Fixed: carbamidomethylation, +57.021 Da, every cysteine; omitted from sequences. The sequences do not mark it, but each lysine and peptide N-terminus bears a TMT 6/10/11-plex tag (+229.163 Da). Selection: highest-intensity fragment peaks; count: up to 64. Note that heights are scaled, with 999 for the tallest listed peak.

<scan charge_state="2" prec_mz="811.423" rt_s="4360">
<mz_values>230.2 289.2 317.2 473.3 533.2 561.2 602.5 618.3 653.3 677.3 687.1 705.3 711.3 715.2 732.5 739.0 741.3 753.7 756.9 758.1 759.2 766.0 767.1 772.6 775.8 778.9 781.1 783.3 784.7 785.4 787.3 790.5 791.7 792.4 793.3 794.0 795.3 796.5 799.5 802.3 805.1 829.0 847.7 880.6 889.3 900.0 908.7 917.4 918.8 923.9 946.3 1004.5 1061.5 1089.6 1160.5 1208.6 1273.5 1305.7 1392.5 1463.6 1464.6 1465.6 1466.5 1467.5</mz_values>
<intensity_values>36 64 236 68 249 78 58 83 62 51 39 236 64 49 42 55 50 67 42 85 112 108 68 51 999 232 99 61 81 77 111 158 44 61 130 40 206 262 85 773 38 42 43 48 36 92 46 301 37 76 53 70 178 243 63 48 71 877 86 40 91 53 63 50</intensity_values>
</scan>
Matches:
1. SPFGSPSAEALSSR, probability 0.99
Mods: only the fixed ones
Theoretical neutral mass: 1620.8310 Da
Intensity explained: 35%
Bonds covered: 7 of 13
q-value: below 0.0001
Neutral mass: 1620.831 Da
Stretches of unproven order: P6-E9, L11-R14
Peak identities: 1305.7 -> y13, 917.4 -> y9, 533.2 -> y5 or a3, 1089.6 -> b9, 705.3 -> b5, 317.2 -> b1, 1061.5 -> y11, 618.3 -> b4, 561.2 -> b3, 785.4 -> b6-NH3, 1004.5 -> y10, 289.2 -> a1, 1160.5 -> b10, 653.3 -> y13^2, 677.3 -> a5, 1208.6 -> y12

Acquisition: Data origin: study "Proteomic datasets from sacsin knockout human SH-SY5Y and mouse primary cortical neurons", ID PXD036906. In terms of species, the sample is from Mus musculus. The proteins underwent trypsin digestion. Peptide fragmentation: CID. Low-resolution MS/MS; allow 0.5 m/z on fragment masses.